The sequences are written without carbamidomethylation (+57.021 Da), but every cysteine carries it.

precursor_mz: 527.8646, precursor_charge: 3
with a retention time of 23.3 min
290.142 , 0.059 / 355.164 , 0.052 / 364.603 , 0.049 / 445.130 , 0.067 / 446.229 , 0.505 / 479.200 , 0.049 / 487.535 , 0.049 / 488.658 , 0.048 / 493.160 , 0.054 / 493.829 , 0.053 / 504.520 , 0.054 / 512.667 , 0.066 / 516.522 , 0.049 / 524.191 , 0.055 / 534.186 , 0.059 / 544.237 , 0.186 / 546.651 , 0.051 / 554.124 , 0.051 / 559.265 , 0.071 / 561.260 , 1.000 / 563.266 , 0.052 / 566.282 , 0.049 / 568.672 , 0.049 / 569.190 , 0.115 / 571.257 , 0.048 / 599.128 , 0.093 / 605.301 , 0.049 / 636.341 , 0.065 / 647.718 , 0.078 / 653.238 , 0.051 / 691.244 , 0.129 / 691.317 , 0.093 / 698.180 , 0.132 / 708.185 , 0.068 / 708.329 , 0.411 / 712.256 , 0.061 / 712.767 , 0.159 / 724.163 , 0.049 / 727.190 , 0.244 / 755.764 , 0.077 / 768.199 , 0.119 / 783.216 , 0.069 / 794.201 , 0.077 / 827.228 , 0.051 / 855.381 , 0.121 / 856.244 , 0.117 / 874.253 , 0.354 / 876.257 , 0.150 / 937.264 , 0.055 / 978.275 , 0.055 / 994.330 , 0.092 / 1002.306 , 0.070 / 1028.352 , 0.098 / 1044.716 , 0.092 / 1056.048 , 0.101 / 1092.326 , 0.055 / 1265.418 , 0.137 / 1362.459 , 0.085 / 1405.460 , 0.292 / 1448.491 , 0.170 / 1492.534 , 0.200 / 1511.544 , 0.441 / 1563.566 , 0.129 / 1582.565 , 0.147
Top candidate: ASTNNGEFFDGVDR with an iron(III) ion in place of three protons (+52.911 Da); the site is not settled
ID confidence: probable
Protein: Catalase-peroxidase (katG, A0A9W4U6S2)
Residues: 676-689
Species: Periconia digitata
Ion assignments:
  561.260 y(5)
  446.229 y(4)
  708.329 y(6)
  874.253 b(8)
  727.190 b(7)
  1492.534 y(13)-H2O
  544.237 y(5)-NH3
  856.244 b(8)-H2O
  691.317 y(6)-NH3
  755.764 y(13)²⁺
  712.256 y(12)²⁺
  290.142 y(2)

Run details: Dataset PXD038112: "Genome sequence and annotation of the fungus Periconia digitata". Organism of origin: Periconia digitata. Recorded for this sample: strain: Y3 (CNCM I-4278); material: mycelium. Peptides were produced with trypsin as the protease. Instrument: timsTOF Pro.